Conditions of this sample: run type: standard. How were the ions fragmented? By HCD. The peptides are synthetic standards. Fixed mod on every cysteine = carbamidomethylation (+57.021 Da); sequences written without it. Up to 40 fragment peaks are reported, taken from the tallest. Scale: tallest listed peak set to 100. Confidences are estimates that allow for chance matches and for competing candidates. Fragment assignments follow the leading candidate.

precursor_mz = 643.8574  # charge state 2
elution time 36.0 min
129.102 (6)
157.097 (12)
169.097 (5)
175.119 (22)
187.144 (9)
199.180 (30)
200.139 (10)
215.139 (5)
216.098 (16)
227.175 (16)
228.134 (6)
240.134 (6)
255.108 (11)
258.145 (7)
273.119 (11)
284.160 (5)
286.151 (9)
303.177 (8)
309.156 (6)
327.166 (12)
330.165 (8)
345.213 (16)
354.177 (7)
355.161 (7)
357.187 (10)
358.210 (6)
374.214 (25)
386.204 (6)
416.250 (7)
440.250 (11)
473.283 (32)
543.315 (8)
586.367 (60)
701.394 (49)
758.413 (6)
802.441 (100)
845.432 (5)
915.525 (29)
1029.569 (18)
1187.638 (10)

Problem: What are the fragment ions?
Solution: {"y1 +R": 175.12, "y2 +Q": 303.18, "y3 +A": 374.21, "y4 +V": 473.28, "y5 +I": 586.37, "y6 +D": 701.39, "y7 +T": 802.44, "y8 +L": 915.53, "y9 +N": 1029.57, "y11 +GT": 1187.64, "b2 +VG": 157.10, "b3 +T": 258.15, "y2-NH3": 286.15, "y3-NH3": 357.19, "b3-H2O": 240.13, "b4-H2O": 354.18, "b4-NH3": 355.16, "a2": 129.10, "internal LT-CO": 187.14, "internal NL-CO": 200.14, "internal LT": 215.14, "internal TN": 216.10, "internal NL": 228.13, "internal GTN-H2O": 255.11, "internal GTN": 273.12, "internal LTD": 330.17, "internal GTNL": 386.20}

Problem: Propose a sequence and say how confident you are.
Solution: VGTNLTDIVAQR
Confidence: very high

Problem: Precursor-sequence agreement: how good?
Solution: Calc. m/z 643.8568, error +1.0 ppm.

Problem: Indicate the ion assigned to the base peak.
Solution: What appears at m/z 802.441 is y7, namely the last 7 residues (TDIVAQR), charge 1+.